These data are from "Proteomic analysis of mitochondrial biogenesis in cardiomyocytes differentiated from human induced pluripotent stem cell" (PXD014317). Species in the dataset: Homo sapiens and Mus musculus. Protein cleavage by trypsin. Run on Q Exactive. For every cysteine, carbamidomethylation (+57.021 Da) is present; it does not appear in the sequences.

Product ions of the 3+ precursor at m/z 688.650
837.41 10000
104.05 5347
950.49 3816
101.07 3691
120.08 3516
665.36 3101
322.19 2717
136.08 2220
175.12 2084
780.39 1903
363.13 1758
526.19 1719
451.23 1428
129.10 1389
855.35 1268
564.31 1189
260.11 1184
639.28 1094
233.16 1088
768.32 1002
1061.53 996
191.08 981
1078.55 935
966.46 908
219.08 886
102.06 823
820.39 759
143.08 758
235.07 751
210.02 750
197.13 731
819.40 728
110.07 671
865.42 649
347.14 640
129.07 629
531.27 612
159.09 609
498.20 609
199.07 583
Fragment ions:
101.07	Imm-Q
102.06	Imm-E
104.05	Imm-M
120.08	Imm-F
136.08	Imm-Y
175.12	y1
191.08	int(SM-CO)
219.08	int(SM)
235.07	b2
260.11	int(MQ)
322.19	y2
347.14	int(SMQ)
363.13	b3
451.23	y3
498.20	a4
526.19	b4
564.31	y4
639.28	b5
665.36	y5
768.32	b6
780.39	y6
819.40	y7-H2O
820.39	y7-NH3
837.41	y7
855.35	b7
950.49	y8
1061.53	y9-NH3
1078.55	y9
Top candidate: M[+15.9949]SQYLESMQIGDTIEFR
Reliability: 0.99
Calculated monoisotopic mass: 2062.9340 Da
Matched intensity: 86%
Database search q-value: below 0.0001
From protein: NADH-cytochrome b5 reductase 3 (CYB5R3, P00387)
Residues: 127-143
Protein's organism: Homo sapiens
Precursor neutral mass: 2062.928 Da